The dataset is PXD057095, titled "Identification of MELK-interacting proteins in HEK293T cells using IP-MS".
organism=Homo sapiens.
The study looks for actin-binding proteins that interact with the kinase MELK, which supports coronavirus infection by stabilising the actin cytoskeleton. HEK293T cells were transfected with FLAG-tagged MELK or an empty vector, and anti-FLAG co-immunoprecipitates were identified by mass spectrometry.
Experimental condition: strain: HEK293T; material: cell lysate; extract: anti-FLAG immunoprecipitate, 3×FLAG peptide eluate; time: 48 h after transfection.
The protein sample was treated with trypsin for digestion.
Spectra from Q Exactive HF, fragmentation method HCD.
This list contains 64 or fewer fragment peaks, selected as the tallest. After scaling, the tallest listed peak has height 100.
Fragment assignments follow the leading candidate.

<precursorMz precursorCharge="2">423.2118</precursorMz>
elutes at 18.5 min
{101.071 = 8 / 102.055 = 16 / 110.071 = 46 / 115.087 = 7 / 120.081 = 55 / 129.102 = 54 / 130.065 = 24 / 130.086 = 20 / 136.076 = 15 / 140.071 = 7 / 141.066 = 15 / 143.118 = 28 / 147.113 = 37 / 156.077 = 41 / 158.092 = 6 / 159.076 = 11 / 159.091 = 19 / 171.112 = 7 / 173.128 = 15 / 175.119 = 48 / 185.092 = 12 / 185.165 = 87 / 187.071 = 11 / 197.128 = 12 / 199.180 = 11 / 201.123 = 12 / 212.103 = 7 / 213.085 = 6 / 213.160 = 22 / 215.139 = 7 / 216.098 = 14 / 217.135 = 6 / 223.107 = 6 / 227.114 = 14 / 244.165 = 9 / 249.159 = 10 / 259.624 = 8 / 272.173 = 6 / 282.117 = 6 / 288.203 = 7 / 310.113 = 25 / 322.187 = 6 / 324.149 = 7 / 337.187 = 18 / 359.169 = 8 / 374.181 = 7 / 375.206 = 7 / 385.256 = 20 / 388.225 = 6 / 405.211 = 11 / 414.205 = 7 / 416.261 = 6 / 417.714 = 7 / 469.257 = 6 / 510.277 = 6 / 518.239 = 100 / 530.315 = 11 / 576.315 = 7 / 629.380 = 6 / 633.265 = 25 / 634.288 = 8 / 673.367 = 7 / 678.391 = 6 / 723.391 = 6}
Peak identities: 175.119 (y(1) +R), 518.239 (y(4) +PMD), 259.624 (y(4) 2+), 633.265 (y(5) +D), 213.160 (b(2) +LV), 158.092 (y(1)-NH3), 185.165 (a(2)), 414.205 (prec-H2O 2+)
First choice: LVDPMDR
Reliability: fairly high
Next best: none close
Molecular formula: C35H60N10O12S | Precursor error: -2.6 ppm | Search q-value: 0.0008 | Precursor neutral mass: 844.409 Da | Residues whose order the peaks leave open: L1-V2, P4-D6